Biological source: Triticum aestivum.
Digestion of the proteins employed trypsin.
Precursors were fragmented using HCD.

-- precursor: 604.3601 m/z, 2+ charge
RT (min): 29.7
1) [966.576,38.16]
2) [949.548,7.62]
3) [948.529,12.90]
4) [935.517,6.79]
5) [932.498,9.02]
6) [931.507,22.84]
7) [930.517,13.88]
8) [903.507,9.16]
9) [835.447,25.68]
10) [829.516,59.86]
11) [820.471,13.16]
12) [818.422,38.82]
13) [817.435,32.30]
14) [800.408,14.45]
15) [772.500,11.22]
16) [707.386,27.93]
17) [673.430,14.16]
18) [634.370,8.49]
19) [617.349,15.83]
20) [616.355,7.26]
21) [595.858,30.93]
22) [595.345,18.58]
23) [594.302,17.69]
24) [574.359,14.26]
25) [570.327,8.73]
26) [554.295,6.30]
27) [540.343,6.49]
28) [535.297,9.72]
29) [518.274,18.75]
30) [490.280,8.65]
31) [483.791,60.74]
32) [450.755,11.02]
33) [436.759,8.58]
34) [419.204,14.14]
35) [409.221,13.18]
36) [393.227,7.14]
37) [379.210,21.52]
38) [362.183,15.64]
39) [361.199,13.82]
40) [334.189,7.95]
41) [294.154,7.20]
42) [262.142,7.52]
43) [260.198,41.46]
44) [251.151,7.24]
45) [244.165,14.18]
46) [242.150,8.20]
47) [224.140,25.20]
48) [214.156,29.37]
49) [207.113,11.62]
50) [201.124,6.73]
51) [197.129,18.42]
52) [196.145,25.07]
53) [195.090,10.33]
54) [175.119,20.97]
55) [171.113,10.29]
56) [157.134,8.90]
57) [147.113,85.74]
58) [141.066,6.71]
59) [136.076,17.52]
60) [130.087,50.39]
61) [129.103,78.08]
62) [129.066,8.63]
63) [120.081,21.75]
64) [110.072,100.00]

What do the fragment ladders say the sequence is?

Precursor m/z 604.3601 at 2+ works out to 1206.706 Da neutral mass.

Take water plus a proton (19.018) as the start and read the y series from the C-terminus:
y1 147.113: +128.095 = K
y2 260.198: +113.085 = L/I
y(n) 574.359: +314.161 = possibly K + W
y(n) 673.430: +99.071 = V
y(n) 772.500: +99.070 = V
y(n) 829.516: +57.016 = G
y(n) 966.576: +137.060 = H
Last y ion to MH+: 241.14 = possibly L/I + Q

With a proton (1.007) as the starting point, the b ladder from the N-terminus reads:
b2 242.150: +241.143 = possibly L/I + Q
b3 379.210: +137.060 = H
b(n) 535.297: +156.087 = possibly R, or G + V
b(n) 634.370: +99.073 = V
b(n) 835.447: +201.077 = possibly N + S
b(n) 948.529: +113.082 = L/I
Step from the last b ion to MH+ less water: 241.17 = possibly K + L/I

That gives <gap 241.143>HGVV<gap 201.077>LLK; these steps do not settle the rest. Leu and Ile weigh the same, so both are written L.

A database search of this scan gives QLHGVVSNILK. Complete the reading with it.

241.143 Da is QL, whose residues add up to 241.143.
201.077 Da is SN, whose residues add up to 201.075.
The peptide's calculated mass is 1206.708 Da.

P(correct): 99%
Peak assignments: 147.113 y1, 260.198 y2, 574.359 y5, 673.430 y6, 772.500 y7, 829.516 y8, 966.576 y9, 483.791 y9^2, 242.150 b2, 379.210 b3, 535.297 b5, 634.370 b6, 835.447 b8, 948.529 b9, 129.103 y1-18, 130.087 y1-17, 949.548 y9-17, 224.140 b2-18, 362.183 b3-17, 419.204 b4-17, 518.274 b5-17, 616.355 b6-18, 617.349 b6-17, 817.435 b8-18, 818.422 b8-17, 409.221 b8-18^2, 930.517 b9-18, 931.507 b9-17, 214.156 a2, 195.090 internal HG, 251.151 internal LH, 393.227 internal HGVV, 110.072 immonium H